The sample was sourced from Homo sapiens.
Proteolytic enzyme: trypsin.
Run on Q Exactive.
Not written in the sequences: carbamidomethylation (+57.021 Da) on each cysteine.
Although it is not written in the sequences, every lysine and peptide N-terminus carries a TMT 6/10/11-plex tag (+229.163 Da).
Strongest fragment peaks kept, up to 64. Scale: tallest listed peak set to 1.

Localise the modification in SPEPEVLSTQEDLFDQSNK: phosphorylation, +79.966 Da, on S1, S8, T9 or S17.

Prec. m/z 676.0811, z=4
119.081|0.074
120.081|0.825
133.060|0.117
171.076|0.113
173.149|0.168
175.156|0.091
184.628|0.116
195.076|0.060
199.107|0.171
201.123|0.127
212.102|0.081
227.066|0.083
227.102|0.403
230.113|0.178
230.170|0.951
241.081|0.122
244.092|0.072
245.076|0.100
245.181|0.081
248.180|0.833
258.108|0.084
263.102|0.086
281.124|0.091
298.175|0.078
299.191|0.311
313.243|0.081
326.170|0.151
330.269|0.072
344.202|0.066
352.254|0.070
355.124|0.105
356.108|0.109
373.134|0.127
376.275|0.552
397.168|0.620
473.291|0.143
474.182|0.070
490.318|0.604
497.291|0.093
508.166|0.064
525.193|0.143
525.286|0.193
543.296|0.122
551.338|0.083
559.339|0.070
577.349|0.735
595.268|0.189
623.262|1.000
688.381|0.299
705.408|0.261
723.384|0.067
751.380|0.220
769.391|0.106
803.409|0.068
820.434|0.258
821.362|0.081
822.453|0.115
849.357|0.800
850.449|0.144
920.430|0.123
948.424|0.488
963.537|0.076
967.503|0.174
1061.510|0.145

Evidence: b1 at 397.168, b3 at 623.262 and b5 at 849.357. Fits S1. Does not fit S8. ion(s): b1 at 397.168, b3 at 623.262 and b5 at 849.357 | fits: S1 | does not fit: T9. There is a fit between y3 at 577.349, b3 at 623.262 and b5 at 849.357 and S1, and none between y3 at 577.349, b3 at 623.262 and b5 at 849.357 and S17. The modification is located at S1, i.e. S[+79.9663]PEPEVLSTQEDLFDQSNK.

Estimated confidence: confident, 99%
Peak identities:
623.262 b3
230.170 intact tag
120.081 imm(F)
849.357 b5
577.349 y3
397.168 b1
490.318 y2
376.275 y1
948.424 b6
227.102 int. PE
688.381 y4-NH3
705.408 y4
820.434 y5
751.380 b5-H3PO4
525.286 b3-H3PO4
595.268 a3
230.113 int. TQ
967.503 y6
199.107 int. PE-CO
326.170 int. PEV
1061.510 b7
850.449 b6-H3PO4
473.291 y2-NH3
201.123 int. LS
373.134 int. QED
920.430 a6
355.124 int. QED-H2O
245.076 int. ED
263.102 int. FD
258.108 int. QE
227.066 int. ED-H2O
212.102 int. TQ-H2O
821.362 a5
963.537 b7-H3PO4
244.092 int. DQ
559.339 y3-H2O
474.182 int. TQED
803.409 y5-NH3
344.202 y4-H2O++